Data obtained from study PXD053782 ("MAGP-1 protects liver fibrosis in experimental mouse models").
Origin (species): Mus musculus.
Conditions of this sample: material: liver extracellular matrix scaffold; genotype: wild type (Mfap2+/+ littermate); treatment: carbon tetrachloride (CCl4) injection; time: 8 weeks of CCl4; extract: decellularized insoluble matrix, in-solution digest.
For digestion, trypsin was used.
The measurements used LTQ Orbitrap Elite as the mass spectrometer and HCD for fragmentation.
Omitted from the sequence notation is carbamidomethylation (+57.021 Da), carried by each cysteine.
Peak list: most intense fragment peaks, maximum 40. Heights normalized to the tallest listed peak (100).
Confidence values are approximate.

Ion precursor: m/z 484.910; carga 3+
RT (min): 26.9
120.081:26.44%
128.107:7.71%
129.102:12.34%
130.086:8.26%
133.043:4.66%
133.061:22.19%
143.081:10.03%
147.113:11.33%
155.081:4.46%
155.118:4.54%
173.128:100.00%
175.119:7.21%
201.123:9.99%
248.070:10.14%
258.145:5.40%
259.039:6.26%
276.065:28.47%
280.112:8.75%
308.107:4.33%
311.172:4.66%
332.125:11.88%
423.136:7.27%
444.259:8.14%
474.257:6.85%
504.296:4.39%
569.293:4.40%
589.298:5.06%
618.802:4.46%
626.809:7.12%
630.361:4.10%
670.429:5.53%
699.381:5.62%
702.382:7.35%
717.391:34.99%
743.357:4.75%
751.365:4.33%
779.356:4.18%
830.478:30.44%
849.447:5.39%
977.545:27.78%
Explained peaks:
147.113,y1
474.257,y4
630.361,y5
717.391,y6
830.478,y7
977.545,y8
569.293,y9 2+
626.809,y10 2+
201.123,b2
589.298,b10 2+
129.102,y1-H2O
130.086,y1-NH3
258.145,y2-H2O
699.381,y6-H2O
173.128,a2
248.070,internal DC-CO
276.065,internal DC
280.112,internal CF-CO
308.107,internal CF
423.136,internal DCF
504.296,internal FISR
120.081,F immonium
133.043,C(cam) immonium
First choice: TVDCFISRPTEK
ID confidence: 99%
PTMs: only the fixed ones
Monoisotopic mass: 1451.7079 Da
Share of listed intensity explained: 75%
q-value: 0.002
Peptide ends: one end was not made by the enzyme
Order not shown by the fragments: T1-V2, P9-T10